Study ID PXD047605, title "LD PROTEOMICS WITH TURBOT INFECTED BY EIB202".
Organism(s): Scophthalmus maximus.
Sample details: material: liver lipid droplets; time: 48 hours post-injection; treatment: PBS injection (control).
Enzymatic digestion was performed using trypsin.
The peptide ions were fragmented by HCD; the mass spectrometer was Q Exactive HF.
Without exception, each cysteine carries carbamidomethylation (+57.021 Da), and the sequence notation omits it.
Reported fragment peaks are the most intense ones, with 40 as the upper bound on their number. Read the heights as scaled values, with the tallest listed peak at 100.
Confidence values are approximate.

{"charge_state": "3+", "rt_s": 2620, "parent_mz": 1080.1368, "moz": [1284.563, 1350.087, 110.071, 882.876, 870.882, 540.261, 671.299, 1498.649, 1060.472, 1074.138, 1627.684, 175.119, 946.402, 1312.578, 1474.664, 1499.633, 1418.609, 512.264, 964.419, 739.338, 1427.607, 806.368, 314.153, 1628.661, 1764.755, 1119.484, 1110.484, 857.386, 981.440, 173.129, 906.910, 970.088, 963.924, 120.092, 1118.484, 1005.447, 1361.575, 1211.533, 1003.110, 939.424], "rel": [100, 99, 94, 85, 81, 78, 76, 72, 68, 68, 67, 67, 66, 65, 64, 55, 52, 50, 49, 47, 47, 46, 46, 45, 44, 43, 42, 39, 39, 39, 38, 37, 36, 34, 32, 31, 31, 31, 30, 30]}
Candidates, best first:
  MTVAHMWFDNQIHEADTTENQSGASFDR - 99%
Modifications: none; Molecular formula: C137H200N40O48S2; Monoisotopic mass: 3237.3880 Da; Intensity explained: 83%
Peak labels: 175.12 -> y1, 739.34 -> y7, 981.44 -> y9, 1110.48 -> y10, 1211.53 -> y11, 1312.58 -> y12, 1427.61 -> y13, 1498.65 -> y14, 1627.68 -> y15, 1764.76 -> y16, 882.88 -> y16++, 939.42 -> y17++, 1060.47 -> y19++, 1284.56 -> y22++, 1350.09 -> y23++, 1418.61 -> y24++, 540.26 -> b5, 671.30 -> b6, 857.39 -> b7, 1119.48 -> b9, 1361.58 -> b11, 1474.66 -> b12, 806.37 -> b13++, 870.88 -> b14++, 963.92 -> b16++, 964.42 -> y9-NH3, 314.15 -> b3-H2O, 1005.45 -> b17-H2O++, 512.26 -> a5, 1074.14 -> parent-H2O+++, 110.07 -> Imm-H